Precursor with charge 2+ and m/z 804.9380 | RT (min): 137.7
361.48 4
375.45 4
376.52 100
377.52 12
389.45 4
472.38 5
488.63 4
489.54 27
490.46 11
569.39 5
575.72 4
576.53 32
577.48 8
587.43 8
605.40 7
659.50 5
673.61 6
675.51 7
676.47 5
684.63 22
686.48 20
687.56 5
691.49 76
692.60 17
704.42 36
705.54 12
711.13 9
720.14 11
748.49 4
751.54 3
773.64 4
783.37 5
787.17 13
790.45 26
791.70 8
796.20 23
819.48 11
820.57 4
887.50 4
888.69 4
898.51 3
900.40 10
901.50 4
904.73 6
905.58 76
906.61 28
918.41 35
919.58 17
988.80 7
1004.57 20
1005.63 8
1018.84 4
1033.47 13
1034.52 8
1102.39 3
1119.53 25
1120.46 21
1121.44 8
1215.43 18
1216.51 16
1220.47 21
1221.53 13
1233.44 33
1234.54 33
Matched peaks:
376.52: y1
377.52: y1 13C
489.54: y2
490.46: y2 13C
576.53: y3
577.48: y3 13C
605.40: b6
684.63: y10²⁺
686.48: b7-H2O
687.56: b7-H2O 13C
691.49: y4
692.60: y4 13C
704.42: b7
705.54: b7 13C
720.14: y11²⁺
790.45: y5
796.20: p-H2O²⁺
819.48: b8
820.57: b8 13C
887.50: y6-H2O
900.40: b9-H2O
901.50: b9-H2O 13C
905.58: y6
906.61: y6 13C
918.41: b9
919.58: b9 13C
1004.57: y7
1005.63: y7 13C
1033.47: b10
1034.52: b10 13C
1119.53: y8
1215.43: b12-H2O
1216.51: b12-H2O 13C
1220.47: y9
1221.53: y9 13C
1233.44: b12
Putative peptide: GLAFTDVDVDSIK(+229.16)
Chance of being right: 0.99
Modified residues: a TMT 6/10/11-plex tag on K13
Molecular formula: C69[13C]4H118N15[15N]O24
Mass error: +0.3 ppm
Intensity explained: 81%
Cleavages seen: 11 of 12

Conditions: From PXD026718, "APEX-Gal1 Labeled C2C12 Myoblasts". Taxon: Mus musculus. The study looks for cell-surface interaction partners of the glycan binding protein galectin-1 in mouse myoblasts, since these interactions influence myogenic differentiation. A proximity labeling (APEX) galectin-1 construct biotinylated nearby proteins, which were enriched on streptavidin and quantified by TMT-multiplexed LC-MS/MS. Lysate methanol-precipitated, dissolved in urea, reduced with TCEP, alkylated with iodoacetamide, biotinylated proteins enriched on streptavidin beads, trypsin digested, TMT labeled and pooled; EASY PepMap RSLC C18 nanoLC on Orbitrap Fusion Tribrid. Conditions of this sample: strain: C2C12; material: myoblast cells; treatment: APEX-galectin-1 proximity labeling; extract: streptavidin enrichment of biotinylated proteins. Digestion enzyme: trypsin. MS instrument: Orbitrap Fusion | fragmentation: CID. The fragment scans are low resolution (about ±0.5 m/z).